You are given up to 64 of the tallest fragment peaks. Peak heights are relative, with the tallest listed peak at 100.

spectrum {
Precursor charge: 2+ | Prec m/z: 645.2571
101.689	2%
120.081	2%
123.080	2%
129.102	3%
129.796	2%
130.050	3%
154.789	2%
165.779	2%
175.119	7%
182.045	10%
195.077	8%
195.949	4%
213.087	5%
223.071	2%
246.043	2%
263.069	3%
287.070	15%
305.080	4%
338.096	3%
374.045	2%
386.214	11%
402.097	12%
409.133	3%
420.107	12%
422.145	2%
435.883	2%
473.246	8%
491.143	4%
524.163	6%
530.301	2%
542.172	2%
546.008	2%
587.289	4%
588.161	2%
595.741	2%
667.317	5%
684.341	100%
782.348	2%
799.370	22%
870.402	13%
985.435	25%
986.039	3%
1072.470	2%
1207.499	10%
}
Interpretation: [Acetyl]-DM[Oxidation]DADPNSPNR
Confidence: moderate
Annotated peaks: 130.05 a1, 175.12 y1, 213.09 int(DP), 263.07 int(M[Oxidation]D), 287.07 b2-H2O, 305.08 b2, 386.21 y3, 402.10 b3-H2O, 420.11 b3, 473.25 y4, 491.14 b4, 542.17 b5-CH4SO, 587.29 y5, 588.16 b5-H2O, 667.32 y6-NH3, 684.34 y6, 782.35 y7-NH3, 799.37 y7, 870.40 y8, 985.44 y9

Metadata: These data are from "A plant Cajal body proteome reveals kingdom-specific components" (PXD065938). The sample analysed here came from Nicotiana benthamiana. The digestion used trypsin. The software merged each recognised isotope cluster into one peak at charge 1.